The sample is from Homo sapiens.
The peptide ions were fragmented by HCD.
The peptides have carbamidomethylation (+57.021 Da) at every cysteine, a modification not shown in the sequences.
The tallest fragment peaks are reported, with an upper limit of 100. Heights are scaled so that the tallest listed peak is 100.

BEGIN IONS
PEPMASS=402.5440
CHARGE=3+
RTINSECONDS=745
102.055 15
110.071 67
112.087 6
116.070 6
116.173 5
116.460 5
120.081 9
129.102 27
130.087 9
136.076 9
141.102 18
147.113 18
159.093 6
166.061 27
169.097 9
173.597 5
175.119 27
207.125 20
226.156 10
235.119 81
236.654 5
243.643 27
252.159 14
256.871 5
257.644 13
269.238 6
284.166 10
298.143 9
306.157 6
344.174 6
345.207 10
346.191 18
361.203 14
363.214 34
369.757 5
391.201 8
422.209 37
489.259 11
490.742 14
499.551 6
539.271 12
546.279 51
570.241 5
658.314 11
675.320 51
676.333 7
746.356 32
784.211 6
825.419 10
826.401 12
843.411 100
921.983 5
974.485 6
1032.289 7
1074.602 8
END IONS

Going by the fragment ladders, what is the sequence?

The uncharged mass of the precursor at m/z 402.5440 (3+) is 1204.610 Da.

y series | from C-terminus | start H2O + H+ (19.018):
y1 175.119: +156.101 = R
y2 361.203: +186.084 = W
y3 489.259: +128.056 = Q
y4 546.279: +57.020 = G
y5 675.320: +129.041 = E
y6 746.356: +71.036 = A
y7 843.411: +97.055 = P
Mass difference, last y ion to MH+: 362.21 = a stretch that the mass alone does not identify

The b ions, taken from the N-terminus, build up from a proton (1.007):
b2 226.156: +225.149 = a gap (could be K + P, in either order)
b3 363.214: +137.058 = H

Putting the steps together: [225.149]HPAEGQWR. This is not a full sequence.

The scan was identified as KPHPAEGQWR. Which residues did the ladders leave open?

225.149 = KP (calculated 225.148)
Peptide mass: 1204.610 Da (calculated).

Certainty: firm, 99%
Ion assignments: y1 +R (175.12) | y2 +W (361.20) | y3 +Q (489.26) | y4 +G (546.28) | y5 +E (675.32) | y6 +A (746.36) | y7 +P (843.41) | y7(2+) (422.21) | y8(2+) +H (490.74) | y9(2+) +P (539.27) | b2 +KP (226.16) | b3 +H (363.21) | y2-NH3 (344.17) | b3-H2O (345.21) | b3-NH3 (346.19) | b3-NH3(2+) (173.60) | b5-NH3(2+) (257.64) | internal PA-CO (141.10) | internal PA (169.10) | internal PH-CO (207.13) | internal PH (235.12) | internal HPA (306.16) | Imm-E (102.06) | Imm-H (110.07) | Imm-R-NH3 (112.09) | Imm-W (159.09)